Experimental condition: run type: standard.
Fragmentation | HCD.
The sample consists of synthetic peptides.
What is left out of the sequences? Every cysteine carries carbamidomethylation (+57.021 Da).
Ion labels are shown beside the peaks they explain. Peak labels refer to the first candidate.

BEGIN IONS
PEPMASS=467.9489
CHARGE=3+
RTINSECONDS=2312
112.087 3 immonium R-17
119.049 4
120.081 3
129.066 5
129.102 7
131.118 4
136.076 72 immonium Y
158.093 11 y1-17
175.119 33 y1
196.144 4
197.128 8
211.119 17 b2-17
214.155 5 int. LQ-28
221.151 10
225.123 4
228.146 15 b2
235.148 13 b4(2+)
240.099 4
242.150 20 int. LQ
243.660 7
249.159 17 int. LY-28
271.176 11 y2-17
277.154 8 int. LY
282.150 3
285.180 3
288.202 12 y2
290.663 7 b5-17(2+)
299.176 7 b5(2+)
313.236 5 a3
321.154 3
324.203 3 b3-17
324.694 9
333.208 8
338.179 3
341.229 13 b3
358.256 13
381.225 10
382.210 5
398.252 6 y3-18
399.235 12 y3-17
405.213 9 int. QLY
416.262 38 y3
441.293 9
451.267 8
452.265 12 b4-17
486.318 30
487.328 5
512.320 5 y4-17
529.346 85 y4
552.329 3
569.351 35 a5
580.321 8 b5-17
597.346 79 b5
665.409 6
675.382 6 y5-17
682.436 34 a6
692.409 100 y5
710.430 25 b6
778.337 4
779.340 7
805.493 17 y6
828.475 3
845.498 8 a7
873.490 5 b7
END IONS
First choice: ARLQQLYLQLR - firm
PTMs: none; Formula: C63H108N20O16; Calculated mass: 1400.8252 Da; Error: -0.2 ppm; Bond coverage: 9 of 10; Order taken from the database: A1-R2